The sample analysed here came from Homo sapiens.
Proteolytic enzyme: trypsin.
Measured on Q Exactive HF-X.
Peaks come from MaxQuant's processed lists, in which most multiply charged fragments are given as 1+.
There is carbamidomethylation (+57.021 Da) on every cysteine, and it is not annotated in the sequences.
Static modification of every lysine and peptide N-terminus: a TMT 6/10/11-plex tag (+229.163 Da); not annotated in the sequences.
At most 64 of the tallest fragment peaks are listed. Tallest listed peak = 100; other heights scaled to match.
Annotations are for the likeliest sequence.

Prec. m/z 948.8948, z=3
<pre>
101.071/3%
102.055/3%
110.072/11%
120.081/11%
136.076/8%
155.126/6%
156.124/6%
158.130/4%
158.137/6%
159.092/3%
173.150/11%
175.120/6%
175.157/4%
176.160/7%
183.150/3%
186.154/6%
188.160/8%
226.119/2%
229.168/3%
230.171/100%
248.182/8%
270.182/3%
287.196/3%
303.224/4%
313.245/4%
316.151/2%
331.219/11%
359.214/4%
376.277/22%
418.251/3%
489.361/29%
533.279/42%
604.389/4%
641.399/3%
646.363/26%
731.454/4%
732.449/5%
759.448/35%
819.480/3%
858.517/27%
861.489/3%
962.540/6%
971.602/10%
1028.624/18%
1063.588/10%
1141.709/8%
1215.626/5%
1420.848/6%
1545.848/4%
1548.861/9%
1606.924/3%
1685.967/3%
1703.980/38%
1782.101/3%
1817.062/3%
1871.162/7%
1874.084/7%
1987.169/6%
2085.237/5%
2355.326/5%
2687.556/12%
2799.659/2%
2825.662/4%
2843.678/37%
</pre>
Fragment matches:
| m/z | ion |
|---|---|
| 376.277 | y1 +K |
| 489.361 | y2 +L |
| 604.389 | y3 +D |
| 732.449 | y4 +Q |
| 861.489 | y5 +E |
| 962.540 | y6 +T |
| 1063.588 | y7 +T |
| 1420.848 | y8 +K |
| 1606.924 | y9 +W |
| 1703.980 | y10 +P |
| 1817.062 | y11 +L |
| 1874.084 | y12 +G |
| 1987.169 | y13 +L |
| 331.219 | b1 +T |
| 418.251 | b2 +S |
| 533.279 | b3 +D |
| 646.363 | b4 +L |
| 759.448 | b5 +I |
| 858.517 | b6 +V |
| 971.602 | b7 +L |
| 1028.624 | b8 +G |
| 1141.709 | b9 +L |
| 1782.101 | b12 +PWK |
| 1685.967 | y10-H2O |
| 303.224 | a1 |
| 731.454 | a5 |
| 270.182 | int VLG |
| 316.151 | int SDL |
| 641.399 | int PWK |
| 101.071 | immonium Q |
| 102.055 | immonium E |
| 159.092 | immonium W |
| 230.171 | intact tag |
Candidate: TSDLIVLGLPWKTTEQDLK
Confidence: 0.99
Runners-up: none in contention
Mods: only the fixed ones; Elemental formula: C122[13C]12H221N26[15N]3O37; Theoretical neutral mass: 2843.6617 Da; Share of listed intensity explained: 68%; Bonds covered: 18 of 18; Source protein: TAR DNA-binding protein 43 (TARDBP, Q13148); Position in protein: 103-121; Precursor neutral mass: 2843.663 Da; Order not fixed by the main ion series: none